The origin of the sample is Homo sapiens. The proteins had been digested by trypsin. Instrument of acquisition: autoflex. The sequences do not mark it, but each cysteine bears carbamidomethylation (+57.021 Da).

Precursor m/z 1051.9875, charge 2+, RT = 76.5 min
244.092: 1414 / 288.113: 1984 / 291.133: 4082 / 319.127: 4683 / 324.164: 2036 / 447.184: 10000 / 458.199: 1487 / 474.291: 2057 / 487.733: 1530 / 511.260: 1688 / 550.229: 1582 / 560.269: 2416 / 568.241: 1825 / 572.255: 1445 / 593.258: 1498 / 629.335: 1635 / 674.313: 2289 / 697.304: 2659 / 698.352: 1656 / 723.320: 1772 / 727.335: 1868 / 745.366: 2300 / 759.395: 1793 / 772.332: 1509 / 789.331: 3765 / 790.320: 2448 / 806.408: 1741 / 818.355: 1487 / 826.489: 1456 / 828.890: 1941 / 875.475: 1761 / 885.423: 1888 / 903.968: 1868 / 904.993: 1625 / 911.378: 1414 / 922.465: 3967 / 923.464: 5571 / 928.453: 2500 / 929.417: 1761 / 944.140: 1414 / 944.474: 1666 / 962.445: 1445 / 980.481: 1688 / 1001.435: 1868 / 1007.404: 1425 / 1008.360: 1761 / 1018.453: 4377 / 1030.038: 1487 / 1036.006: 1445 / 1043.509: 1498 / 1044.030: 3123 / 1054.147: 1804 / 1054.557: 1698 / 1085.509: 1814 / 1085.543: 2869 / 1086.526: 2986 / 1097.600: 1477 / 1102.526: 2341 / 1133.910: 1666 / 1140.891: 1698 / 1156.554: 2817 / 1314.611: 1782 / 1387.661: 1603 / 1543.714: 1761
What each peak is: 759.395: y(6), 922.465: y(7), 1085.509: y(8), 1156.554: y(9), 1314.611: y(11), 1543.714: y(13), 828.890: y(14)^2+, 319.127: b(2), 447.184: b(3), 560.269: b(4), 674.313: b(5), 789.331: b(6), 1018.453: b(9), 1001.435: b(9)-17, 291.133: a(2)
Potential peptides:
1. (+26)-EYQLNDSAAYYLNDLER | 0.90
Precursor error: +0.6 ppm
Explained intensity: 35%
Protein: Guanine nucleotide-binding protein G(i) subunit alpha-2 (GNAI2, P04899)
Species: Homo sapiens
Order not shown by the fragments: E1-Y2, S7-A8, L12-R17